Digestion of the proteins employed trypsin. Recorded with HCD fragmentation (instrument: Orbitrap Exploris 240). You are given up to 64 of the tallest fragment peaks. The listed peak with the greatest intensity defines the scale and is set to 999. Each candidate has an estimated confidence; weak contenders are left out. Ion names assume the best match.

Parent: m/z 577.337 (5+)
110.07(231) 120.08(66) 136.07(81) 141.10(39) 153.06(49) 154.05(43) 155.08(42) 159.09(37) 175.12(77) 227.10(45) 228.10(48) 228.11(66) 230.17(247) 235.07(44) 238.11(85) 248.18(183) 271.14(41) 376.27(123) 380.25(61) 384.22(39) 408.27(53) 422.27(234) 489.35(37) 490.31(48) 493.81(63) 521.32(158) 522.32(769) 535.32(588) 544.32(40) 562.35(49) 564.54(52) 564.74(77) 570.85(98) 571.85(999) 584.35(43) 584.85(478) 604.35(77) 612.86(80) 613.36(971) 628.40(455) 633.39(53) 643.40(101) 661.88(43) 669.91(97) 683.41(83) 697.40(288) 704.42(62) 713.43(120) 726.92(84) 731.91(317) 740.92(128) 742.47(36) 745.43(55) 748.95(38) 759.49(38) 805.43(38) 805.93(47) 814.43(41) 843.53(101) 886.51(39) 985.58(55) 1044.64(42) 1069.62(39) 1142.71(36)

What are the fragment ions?
155.08 is internal GP, 175.12 is y1, 227.10 is internal PE, 230.17 is whole tag, 235.07 is internal SM[Oxidation], 271.14 is internal VGN, 380.25 is y5++, 384.22 is internal IVGN, 422.27 is b3++, 493.81 is y7++, 522.32 is y8++, 535.32 is b5++, 564.54 is prec-CH4SO^5, 564.74 is prec-CH4SO^5 M+1, 571.85 is y9++, 584.85 is b6++, 604.35 is b7-H2O++, 613.36 is b7++, 628.40 is y10++, 643.40 is y4-NH3, 661.88 is b8++, 697.40 is b9++, 713.43 is y12-CH4SO++, 731.91 is b10-H2O++, 740.92 is b10++, 742.47 is y5-NH3, 745.43 is y12++, 759.49 is y5, 805.43 is b11-H2O++, 805.93 is b11-NH3++, 814.43 is b11++, 843.53 is b3, 1069.62 is b5, 1142.71 is y9

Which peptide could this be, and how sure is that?
  [TMT6plex]-QK[TMT6plex]QPEVGPASM[Oxidation]IVGNLVAGK[TMT6plex]R (0.99)

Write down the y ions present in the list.
y1, y5, y7, y8, y9, y10 and y12.